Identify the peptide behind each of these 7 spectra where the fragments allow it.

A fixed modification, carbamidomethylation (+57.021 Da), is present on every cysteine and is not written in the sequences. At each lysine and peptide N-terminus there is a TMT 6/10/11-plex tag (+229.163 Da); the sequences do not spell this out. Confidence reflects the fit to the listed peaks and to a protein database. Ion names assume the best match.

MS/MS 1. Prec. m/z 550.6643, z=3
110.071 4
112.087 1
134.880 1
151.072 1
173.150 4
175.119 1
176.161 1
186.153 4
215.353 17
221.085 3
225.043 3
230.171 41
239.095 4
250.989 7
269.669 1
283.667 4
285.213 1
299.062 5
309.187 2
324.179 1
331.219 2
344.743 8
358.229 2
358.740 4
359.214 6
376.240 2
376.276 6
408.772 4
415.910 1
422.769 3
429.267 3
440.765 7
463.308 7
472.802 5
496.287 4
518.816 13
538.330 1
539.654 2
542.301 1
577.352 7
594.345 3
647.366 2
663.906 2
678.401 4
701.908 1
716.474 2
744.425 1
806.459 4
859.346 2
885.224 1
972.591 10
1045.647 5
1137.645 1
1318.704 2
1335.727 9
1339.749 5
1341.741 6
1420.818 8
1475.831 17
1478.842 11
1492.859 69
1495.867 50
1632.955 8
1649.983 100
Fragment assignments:
* 230.171 = intact tag
* 331.219 = a1
* 358.740 = b2++
* 359.214 = b1
* 376.276 = y1
* 422.769 = b3++
* 463.308 = y2
* 577.352 = y3
* 594.345 = b6++
* 678.401 = y4
* 716.474 = b2
* 806.459 = y5
* 972.591 = b4
* 1649.983 = parent
Best match: EKQQTNSK (probable)
Monoisotopic mass: 1648.9717 Da; Bond coverage: 7 of 7

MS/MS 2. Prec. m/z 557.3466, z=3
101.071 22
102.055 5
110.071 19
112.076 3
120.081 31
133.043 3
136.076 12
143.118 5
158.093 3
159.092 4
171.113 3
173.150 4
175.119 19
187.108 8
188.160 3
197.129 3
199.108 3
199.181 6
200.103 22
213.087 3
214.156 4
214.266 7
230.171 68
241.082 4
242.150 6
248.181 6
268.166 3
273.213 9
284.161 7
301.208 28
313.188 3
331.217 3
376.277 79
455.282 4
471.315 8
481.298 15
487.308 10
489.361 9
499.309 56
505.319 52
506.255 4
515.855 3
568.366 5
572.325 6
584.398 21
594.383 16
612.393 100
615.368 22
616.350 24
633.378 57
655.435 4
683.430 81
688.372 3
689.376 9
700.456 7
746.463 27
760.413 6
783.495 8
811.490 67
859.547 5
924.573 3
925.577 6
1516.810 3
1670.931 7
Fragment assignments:
* 101.071 = imm(Q)
* 102.055 = imm(E)
* 171.113 = PT-CO internal
* 199.108 = PT internal
* 200.103 = AQ internal
* 214.156 = QL-CO internal
* 230.171 = intact tag
* 242.150 = QL internal
* 273.213 = a1
* 301.208 = b1
* 313.188 = IAQ internal
* 376.277 = y1
* 471.315 = a3
* 481.298 = b3-H2O
* 487.308 = y2-H2O
* 499.309 = b3
* 505.319 = y2
* 584.398 = a4
* 594.383 = b4-H2O
* 612.393 = b4
* 615.368 = y3-H2O
* 616.350 = y3-NH3
* 633.378 = y3
* 655.435 = a5
* 683.430 = b5
* 746.463 = y4
* 783.495 = a6
* 811.490 = b6
* 859.547 = y5
* 924.573 = b7
Best match: APTIAQLLQEK (secure)
Monoisotopic mass: 1669.0180 Da; Bond coverage: 9 of 10

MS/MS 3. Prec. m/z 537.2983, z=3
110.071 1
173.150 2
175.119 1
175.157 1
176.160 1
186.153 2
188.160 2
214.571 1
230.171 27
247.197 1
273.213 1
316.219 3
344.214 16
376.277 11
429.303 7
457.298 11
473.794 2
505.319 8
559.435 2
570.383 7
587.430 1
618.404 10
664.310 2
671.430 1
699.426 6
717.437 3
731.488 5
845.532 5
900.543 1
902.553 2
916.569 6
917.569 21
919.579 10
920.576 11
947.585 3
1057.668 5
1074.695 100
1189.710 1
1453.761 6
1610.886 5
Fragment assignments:
* 175.119 = y1
* 230.171 = intact tag
* 473.794 = b4++
* 559.435 = a1
* 587.430 = b1
* 664.310 = y5
Best match: KLMDLECSR (favoured)

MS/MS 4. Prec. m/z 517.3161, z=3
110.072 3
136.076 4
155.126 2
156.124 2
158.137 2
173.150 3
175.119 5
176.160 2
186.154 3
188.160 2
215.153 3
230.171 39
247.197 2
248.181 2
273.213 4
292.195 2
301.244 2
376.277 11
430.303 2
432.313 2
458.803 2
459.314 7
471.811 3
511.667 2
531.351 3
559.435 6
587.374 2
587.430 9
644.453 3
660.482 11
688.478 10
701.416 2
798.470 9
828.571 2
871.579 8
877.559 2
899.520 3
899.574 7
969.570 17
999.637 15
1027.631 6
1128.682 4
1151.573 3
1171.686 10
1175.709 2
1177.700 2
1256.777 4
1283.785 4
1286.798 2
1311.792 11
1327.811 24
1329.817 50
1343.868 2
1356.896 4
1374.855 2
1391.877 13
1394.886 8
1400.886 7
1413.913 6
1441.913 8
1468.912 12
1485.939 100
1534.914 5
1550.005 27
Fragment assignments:
* 230.171 = intact tag
* 376.277 = y1
* 459.314 = y2-CH4SO
* 559.435 = a1
* 587.374 = y3-CH4SO
* 587.430 = b1
* 660.482 = a2
* 688.478 = b2
* 701.416 = y4-CH4SO
* 798.470 = y5-CH4SO
* 871.579 = a4
* 899.520 = y6-CH4SO
* 899.574 = b4
* 999.637 = a5
* 1027.631 = b5
Best match: KTPNQM[Oxidation]K (probable)
Monoisotopic mass: 1548.9266 Da; Bond coverage: 5 of 6

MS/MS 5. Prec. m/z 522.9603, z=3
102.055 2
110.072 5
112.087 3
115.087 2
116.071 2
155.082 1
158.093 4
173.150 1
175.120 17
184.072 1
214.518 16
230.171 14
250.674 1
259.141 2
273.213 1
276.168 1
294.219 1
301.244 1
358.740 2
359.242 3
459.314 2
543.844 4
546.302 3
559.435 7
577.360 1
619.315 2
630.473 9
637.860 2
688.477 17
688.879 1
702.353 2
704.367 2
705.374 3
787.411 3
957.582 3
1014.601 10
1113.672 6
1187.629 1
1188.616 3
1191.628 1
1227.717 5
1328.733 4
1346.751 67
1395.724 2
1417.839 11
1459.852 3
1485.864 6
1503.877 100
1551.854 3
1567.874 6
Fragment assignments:
* 102.055 = imm(E)
* 112.087 = imm(R-NH3)
* 158.093 = y1-NH3
* 175.120 = y1
* 230.171 = intact tag
* 259.141 = y2-NH3
* 276.168 = y2
* 294.219 = b1++
* 358.740 = b2++
* 546.302 = y5
* 559.435 = a1
* 688.477 = a2
* 704.367 = y7
* 787.411 = y8-CH4SO
* 957.582 = b5-CH4SO
* 1014.601 = b6-CH4SO
* 1113.672 = b7-CH4SO
* 1227.717 = b8-CH4SO
Best match: KEM[Oxidation]ASGVNTR (secure)
Monoisotopic mass: 1565.8601 Da; Bond coverage: 6 of 9

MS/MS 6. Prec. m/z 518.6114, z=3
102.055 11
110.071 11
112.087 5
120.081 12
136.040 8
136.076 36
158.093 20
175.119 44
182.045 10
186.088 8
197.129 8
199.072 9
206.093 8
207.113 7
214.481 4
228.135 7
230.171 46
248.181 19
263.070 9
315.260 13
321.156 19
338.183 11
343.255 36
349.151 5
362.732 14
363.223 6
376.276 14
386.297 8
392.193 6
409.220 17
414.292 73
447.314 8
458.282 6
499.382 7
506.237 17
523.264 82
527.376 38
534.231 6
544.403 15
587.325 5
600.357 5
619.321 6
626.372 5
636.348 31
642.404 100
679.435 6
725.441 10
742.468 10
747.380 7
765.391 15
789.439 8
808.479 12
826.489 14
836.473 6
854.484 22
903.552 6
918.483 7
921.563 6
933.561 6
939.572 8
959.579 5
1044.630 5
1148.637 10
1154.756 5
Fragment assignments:
* 102.055 = imm(E)
* 112.087 = imm(R-NH3)
* 136.076 = imm(Y)
* 158.093 = y1-NH3
* 175.119 = y1
* 186.088 = NA internal
* 228.135 = IN internal
* 230.171 = intact tag
* 263.070 = DM[Oxidation] internal
* 315.260 = a1
* 321.156 = y2-NH3
* 338.183 = y2
* 343.255 = b1
* 349.151 = NAY internal
* 386.297 = a2
* 392.193 = y3-NH3
* 409.220 = y3
* 414.292 = b2
* 499.382 = a3
* 506.237 = y4-NH3
* 523.264 = y4
* 527.376 = b3
* 619.321 = y5-NH3
* 636.348 = y5
* 642.404 = b4
* 725.441 = b5-CH4SO
* 747.380 = y6-H2O
* 765.391 = y6
* 789.439 = b5
* 854.484 = b6-CH4SO
* 918.483 = b6
Best match: LALDM[Oxidation]EINAYR (secure)
Monoisotopic mass: 1552.8122 Da; Bond coverage: 10 of 10

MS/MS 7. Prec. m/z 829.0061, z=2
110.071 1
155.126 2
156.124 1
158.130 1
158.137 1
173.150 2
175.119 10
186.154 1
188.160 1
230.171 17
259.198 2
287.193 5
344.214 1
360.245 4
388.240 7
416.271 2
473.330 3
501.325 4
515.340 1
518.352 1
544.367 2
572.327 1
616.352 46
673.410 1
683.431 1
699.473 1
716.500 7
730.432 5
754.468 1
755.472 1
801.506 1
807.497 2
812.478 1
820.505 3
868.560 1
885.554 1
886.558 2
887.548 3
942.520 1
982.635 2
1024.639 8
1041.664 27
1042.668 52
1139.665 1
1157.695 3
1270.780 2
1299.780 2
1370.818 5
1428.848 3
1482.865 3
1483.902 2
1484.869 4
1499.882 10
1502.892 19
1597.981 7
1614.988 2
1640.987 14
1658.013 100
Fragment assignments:
* 175.119 = y1
* 230.171 = intact tag
* 259.198 = a1
* 287.193 = b1
* 360.245 = a2
* 388.240 = b2
* 473.330 = a3
* 501.325 = b3
* 616.352 = b4
* 683.431 = PVEK internal
* 699.473 = y4-NH3
* 716.500 = y4
* 754.468 = PVEKA internal
* 812.478 = b6
* 1024.639 = y7-NH3
* 1041.664 = y7
* 1139.665 = y8-NH3
* 1370.818 = y10
Best match: GTLDPVEKALR (secure)
Monoisotopic mass: 1655.9976 Da; Bond coverage: 7 of 10

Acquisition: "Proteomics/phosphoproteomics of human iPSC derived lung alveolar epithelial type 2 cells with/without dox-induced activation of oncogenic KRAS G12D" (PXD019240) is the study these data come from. The specimen is from Homo sapiens. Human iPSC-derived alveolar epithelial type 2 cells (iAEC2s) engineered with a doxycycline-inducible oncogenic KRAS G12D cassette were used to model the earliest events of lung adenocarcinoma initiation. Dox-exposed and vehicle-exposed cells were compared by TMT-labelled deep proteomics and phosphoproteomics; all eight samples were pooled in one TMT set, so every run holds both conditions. Proteins were proteolysed with trypsin. What were the spectra measured on? Q Exactive HF-X. These are deconvoluted peaks, so an ion of higher charge, the precursor included, can appear at its 1+ m/z.